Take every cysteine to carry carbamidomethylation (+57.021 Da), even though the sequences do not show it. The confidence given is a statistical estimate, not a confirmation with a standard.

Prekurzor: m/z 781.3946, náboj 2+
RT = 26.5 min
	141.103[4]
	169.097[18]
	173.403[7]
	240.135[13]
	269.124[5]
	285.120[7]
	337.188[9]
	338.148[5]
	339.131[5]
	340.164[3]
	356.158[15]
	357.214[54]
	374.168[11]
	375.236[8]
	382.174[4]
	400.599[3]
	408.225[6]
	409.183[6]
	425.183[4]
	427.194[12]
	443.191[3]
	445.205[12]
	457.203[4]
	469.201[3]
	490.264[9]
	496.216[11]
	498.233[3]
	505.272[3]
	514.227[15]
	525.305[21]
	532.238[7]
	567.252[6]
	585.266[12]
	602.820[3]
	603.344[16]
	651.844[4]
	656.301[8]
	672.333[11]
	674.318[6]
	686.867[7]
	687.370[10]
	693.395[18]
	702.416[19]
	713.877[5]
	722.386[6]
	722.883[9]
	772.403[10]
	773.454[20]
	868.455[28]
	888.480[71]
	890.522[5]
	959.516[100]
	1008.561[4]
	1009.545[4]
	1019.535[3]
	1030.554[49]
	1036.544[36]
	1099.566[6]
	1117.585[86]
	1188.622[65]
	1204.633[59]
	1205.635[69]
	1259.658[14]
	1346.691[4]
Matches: {"GASSAASAAN[Deamidated]AVIDTVR": "99%"}
Mass error: +0.2 ppm; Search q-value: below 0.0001; From protein: Malate dehydrogenase (mdh, A0A0D8FV66); Protein positions: 235-251; Protein's organism: Ferrimicrobium acidiphilum; Observed mass: 1560.775 Da; Order not fixed by the main ion series: G1-S3, T15-R17
Ion assignments:
	141.103[4] <?>
	169.097[18] <?>
	173.403[7] <?>
	240.135[13] <?>
	269.124[5] <?>
	285.120[7] <b4-H2O>
	337.188[9] <?>
	338.148[5] <?>
	339.131[5] <?>
	340.164[3] <?>
	356.158[15] <b5-H2O>
	357.214[54] <?>
	374.168[11] <b5>
	375.236[8] <y3>
	382.174[4] <?>
	400.599[3] <?>
	408.225[6] <?>
	409.183[6] <?>
	425.183[4] <?>
	427.194[12] <b6-H2O>
	443.191[3] <?>
	445.205[12] <b6>
	457.203[4] <?>
	469.201[3] <?>
	490.264[9] <y4>
	496.216[11] <?>
	498.233[3] <?>
	505.272[3] <?>
	514.227[15] <b7-H2O>
	525.305[21] <?>
	532.238[7] <b7>
	567.252[6] <?>
	585.266[12] <b8-H2O>
	602.820[3] <?>
	603.344[16] <y5>
	651.844[4] <?>
	656.301[8] <b9-H2O>
	672.333[11] <?>
	674.318[6] <b9>
	686.867[7] <?>
	687.370[10] <?>
	693.395[18] <?>
	702.416[19] <y6>
	713.877[5] <?>
	722.386[6] <?>
	722.883[9] <?>
	772.403[10] <?>
	773.454[20] <y7>
	868.455[28] <?>
	888.480[71] <y8>
	890.522[5] <?>
	959.516[100] <y9>
	1008.561[4] <?>
	1009.545[4] <?>
	1019.535[3] <?>
	1030.554[49] <y10>
	1036.544[36] <?>
	1099.566[6] <y11-H2O>
	1117.585[86] <y11>
	1188.622[65] <y12>
	1204.633[59] <?>
	1205.635[69] <?>
	1259.658[14] <y13>
	1346.691[4] <y14>

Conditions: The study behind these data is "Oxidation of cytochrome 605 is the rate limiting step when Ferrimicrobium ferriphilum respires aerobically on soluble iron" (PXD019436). Sample source (organism): Ferrimicrobium acidiphilum DSM 19497. The sample: strain: DSM 19497; material: cells. The peptides result from digestion with trypsin. Acquisition: HCD on Orbitrap Fusion.